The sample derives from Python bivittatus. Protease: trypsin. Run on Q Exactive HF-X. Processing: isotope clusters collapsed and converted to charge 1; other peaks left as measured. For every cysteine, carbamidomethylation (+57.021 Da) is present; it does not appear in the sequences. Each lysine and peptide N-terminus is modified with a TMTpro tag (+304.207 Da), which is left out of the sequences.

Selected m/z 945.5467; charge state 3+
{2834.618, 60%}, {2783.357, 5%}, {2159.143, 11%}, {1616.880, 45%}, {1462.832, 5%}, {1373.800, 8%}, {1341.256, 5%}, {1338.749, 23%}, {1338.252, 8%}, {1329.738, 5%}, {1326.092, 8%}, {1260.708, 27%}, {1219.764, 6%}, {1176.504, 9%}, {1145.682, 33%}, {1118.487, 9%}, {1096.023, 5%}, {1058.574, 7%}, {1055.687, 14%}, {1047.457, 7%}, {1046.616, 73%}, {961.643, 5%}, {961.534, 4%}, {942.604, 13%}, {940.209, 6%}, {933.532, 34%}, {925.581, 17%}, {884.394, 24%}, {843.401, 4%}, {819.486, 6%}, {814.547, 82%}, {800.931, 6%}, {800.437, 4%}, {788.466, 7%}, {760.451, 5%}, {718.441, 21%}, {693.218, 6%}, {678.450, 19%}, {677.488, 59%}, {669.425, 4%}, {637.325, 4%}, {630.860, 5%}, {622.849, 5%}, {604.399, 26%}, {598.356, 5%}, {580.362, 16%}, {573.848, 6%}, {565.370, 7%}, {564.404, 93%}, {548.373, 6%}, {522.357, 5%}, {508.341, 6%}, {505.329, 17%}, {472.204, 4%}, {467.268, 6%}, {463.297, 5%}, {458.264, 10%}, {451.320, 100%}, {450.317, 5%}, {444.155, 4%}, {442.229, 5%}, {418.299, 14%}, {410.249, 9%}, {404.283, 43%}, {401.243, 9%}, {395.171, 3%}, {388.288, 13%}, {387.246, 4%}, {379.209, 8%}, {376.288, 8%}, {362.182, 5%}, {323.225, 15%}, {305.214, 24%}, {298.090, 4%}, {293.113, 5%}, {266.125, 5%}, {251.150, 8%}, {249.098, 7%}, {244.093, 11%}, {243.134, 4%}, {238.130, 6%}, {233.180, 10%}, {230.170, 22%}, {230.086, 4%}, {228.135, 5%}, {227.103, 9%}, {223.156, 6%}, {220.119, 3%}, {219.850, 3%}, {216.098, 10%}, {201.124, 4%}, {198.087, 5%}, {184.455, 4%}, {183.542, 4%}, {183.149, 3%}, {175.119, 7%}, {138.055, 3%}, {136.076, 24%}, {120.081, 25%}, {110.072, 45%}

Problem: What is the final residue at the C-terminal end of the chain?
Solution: Lysine (K).

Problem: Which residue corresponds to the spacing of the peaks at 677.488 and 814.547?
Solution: The step is 137.059; histidine (H) has residue mass 137.059 and matches it.

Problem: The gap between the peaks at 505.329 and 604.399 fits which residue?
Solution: The residue matching the gap of 99.070 is valine (V), residue mass 99.068.

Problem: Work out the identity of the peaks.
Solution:
451.320 y1
564.404 y2
677.488 y3
814.547 y4
942.604 y5
1055.687 y6
404.283 b1
505.329 b2
604.399 b3
718.441 b4
819.486 b5
933.532 b6
1046.616 b7
1145.682 b8
1260.708 b9
1373.800 b10
1616.880 b12
925.581 y5-NH3
463.297 y5-NH3++
376.288 a1
2834.618 p
198.087 NT-H2O internal
201.124 TV internal
216.098 NT internal
223.156 HI-CO internal
228.135 NI internal
238.130 QH-CO internal
244.093 NE internal
251.150 HI internal
266.125 QH internal
293.113 EY internal
379.209 LQH internal
442.229 NIVD internal
472.204 DLNE internal
110.072 immonium H
136.076 immonium Y
305.214 whole tag

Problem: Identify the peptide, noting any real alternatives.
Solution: VTVNTNIVDLNEYLQHILK - firm, 99%

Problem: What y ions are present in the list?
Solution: y1, y2, y3, y4, y5 and y6.

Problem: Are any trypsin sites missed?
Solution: None.

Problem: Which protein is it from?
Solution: Coatomer subunit beta (COPB1, A0A9F2QYQ0), residues 853 to 871.